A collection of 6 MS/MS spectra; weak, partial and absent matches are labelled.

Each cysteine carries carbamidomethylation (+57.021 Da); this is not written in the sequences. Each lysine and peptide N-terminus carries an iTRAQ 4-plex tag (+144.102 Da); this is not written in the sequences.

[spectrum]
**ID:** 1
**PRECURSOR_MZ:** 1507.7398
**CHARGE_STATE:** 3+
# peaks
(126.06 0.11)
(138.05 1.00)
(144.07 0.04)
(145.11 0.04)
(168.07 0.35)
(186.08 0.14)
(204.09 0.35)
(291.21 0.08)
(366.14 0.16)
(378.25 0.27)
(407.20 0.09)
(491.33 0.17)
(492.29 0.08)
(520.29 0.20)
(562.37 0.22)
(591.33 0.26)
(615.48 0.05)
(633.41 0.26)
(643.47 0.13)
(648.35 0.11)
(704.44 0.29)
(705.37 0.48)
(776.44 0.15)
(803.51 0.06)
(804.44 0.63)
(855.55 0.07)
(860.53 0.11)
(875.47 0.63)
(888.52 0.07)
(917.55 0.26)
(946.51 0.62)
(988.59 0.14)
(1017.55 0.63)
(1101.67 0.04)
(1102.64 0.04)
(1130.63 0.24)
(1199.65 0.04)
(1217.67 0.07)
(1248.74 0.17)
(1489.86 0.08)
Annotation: nothing assigned
Call: none found
Neutral mass: 4520.198 Da

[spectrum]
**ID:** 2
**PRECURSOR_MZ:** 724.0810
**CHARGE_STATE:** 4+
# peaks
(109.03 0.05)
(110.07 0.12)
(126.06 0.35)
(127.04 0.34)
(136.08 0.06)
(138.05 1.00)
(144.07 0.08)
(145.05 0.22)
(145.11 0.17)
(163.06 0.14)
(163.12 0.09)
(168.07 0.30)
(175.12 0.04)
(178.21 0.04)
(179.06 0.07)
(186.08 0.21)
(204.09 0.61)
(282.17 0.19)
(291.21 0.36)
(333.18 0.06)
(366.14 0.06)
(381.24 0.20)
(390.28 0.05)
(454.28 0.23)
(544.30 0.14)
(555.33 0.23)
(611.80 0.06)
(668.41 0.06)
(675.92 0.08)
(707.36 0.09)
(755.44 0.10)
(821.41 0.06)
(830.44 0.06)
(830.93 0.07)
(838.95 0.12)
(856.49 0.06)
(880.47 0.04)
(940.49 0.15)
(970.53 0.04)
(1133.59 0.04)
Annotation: 110.07 [imm(H)]; 136.08 [imm(Y)]; 138.05 [oxonium HexNAc fragment]; 144.07 [oxonium HexNAc fragment]; 145.11 [intact tag]; 168.07 [oxonium HexNAc-2H2O]; 186.08 [oxonium HexNAc-H2O]; 204.09 [oxonium HexNAc]; 282.17 [b1]; 291.21 [y1]; 366.14 [oxonium HexHexNAc]; 381.24 [b2]; 454.28 [y2]; 544.30 [b3]; 555.33 [y3]; 668.41 [y4]; 707.36 [b4]; 755.44 [y5]; 821.41 [b5]; 838.95 [Y0 2+]; 856.49 [y6]; 940.49 [Y1 2+]; 970.53 [y7]; 1133.59 [y8]
Call: HVYYN[Glycan:HexNAc2Hex5]TSLTYK
Estimated confidence: probable, 90%
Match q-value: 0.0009
Neutral mass: 2892.295 Da

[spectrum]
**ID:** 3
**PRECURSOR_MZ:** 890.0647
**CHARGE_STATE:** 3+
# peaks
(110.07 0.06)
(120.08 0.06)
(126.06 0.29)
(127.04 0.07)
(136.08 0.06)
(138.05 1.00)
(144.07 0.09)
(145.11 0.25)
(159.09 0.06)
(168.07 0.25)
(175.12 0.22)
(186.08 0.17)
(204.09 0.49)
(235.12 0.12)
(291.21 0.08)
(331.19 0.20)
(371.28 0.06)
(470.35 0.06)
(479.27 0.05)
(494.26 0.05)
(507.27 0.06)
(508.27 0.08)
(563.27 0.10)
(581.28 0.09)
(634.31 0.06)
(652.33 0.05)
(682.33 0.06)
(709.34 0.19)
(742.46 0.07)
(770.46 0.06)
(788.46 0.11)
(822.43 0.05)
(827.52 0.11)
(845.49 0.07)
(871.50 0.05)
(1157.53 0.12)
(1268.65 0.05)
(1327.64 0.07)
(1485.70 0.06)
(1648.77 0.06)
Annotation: nothing assigned
Call: unknown
Neutral mass: 2667.172 Da

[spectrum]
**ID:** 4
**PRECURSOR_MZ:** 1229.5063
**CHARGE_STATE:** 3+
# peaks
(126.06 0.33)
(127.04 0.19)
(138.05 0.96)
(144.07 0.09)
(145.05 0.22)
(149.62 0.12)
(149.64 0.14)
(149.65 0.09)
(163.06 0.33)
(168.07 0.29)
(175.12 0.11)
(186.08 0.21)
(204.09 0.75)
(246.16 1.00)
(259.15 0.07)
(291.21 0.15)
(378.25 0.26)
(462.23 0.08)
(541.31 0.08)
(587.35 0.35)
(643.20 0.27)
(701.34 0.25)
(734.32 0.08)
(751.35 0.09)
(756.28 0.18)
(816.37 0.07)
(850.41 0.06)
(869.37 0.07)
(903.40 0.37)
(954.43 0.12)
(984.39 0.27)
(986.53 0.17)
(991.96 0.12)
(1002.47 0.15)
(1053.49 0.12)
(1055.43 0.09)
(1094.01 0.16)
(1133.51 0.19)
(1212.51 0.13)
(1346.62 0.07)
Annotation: nothing assigned
Call: not identified
Neutral mass: 3685.497 Da

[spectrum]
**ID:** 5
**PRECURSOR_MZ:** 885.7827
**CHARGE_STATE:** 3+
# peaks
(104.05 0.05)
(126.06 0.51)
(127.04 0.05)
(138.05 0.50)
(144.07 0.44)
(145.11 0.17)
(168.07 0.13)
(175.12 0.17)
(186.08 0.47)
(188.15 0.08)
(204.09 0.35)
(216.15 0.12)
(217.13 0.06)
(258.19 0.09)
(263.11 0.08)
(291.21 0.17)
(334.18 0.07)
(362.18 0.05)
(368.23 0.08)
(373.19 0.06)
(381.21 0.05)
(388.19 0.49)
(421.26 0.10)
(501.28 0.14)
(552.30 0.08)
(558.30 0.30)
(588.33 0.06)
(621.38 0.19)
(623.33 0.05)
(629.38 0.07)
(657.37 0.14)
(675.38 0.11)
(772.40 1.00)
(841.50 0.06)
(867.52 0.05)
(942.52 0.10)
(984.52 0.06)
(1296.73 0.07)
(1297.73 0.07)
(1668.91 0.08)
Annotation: nothing assigned
Call: no confident match
Neutral mass: 2654.326 Da

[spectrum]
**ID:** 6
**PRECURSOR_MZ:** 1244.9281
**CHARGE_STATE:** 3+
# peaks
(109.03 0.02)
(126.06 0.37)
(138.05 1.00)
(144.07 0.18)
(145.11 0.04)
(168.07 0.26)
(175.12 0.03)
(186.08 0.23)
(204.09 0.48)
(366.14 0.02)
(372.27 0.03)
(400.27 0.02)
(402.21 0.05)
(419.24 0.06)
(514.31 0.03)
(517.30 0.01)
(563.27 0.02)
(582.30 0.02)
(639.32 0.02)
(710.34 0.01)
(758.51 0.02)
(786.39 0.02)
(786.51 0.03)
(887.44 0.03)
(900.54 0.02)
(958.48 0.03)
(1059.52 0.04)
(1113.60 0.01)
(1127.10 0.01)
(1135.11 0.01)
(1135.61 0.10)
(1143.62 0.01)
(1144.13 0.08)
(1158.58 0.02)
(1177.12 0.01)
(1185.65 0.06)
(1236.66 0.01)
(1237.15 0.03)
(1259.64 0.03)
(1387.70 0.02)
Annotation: nothing assigned
Call: no peptide assigned
Neutral mass: 3731.762 Da

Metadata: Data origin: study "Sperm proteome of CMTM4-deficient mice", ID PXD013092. Sample source (organism): Mus musculus. Sample conditions: material: sperm; itraq mix: Cmtm4 knockout and wild type. Digest: trypsin. Spectrometer: Q Exactive.